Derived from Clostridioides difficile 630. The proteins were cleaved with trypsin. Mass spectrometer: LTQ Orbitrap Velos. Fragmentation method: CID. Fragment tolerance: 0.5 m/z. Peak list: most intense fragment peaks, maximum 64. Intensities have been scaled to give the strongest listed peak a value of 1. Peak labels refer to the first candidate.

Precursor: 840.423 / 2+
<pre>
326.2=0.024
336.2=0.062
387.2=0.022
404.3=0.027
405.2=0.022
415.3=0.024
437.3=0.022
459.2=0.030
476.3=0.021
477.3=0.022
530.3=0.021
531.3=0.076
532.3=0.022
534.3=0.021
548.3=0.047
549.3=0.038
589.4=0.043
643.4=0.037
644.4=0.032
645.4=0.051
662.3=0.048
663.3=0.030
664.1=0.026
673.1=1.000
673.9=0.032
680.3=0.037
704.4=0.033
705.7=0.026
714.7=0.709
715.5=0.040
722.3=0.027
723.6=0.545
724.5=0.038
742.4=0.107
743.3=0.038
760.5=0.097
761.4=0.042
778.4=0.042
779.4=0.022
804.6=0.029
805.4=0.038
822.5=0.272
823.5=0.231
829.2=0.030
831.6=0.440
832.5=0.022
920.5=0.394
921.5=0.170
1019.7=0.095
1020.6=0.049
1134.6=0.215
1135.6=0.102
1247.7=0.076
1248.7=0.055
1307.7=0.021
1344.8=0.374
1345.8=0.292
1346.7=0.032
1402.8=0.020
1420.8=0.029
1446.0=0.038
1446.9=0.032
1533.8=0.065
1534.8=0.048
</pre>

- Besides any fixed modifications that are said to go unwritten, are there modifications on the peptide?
  No reportable modification.

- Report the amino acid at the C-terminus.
  Lysine, written K.

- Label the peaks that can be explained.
  y12^2+ at 673.1; y13-H2O^2+ at 714.7; y13^2+ at 723.6; parent-H2O^2+ at 831.6; y8 at 920.5; y12 at 1344.8; y12 isotope at 1345.8; y10 at 1134.6; y8 isotope at 921.5; b7-H2O at 742.4; y10 isotope at 1135.6; b7 at 760.5; y9 at 1019.7; y11 at 1247.7; b14 at 1533.8; b3 at 336.2; y11 isotope at 1248.7; y9 isotope at 1020.6; b14 isotope at 1534.8; y5 at 589.4; b7 isotope at 761.4; b7-H2O isotope at 743.3; b6-H2O at 643.4; y6 at 704.4; b13 at 1420.8; b4-H2O at 415.3; b12 at 1307.7; b13-H2O at 1402.8

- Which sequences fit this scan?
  {"AYTPIDVSEDSEIIK": 0.99}

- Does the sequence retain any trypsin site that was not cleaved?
  It has none.

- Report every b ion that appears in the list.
  b3, b7, b12, b13 and b14.

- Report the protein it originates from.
  Peptidase T, M20B family (CD630_35210, Q181C0), residues 287 to 301.

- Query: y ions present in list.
  y5, y6, y8, y9, y10, y11, y12 and y13.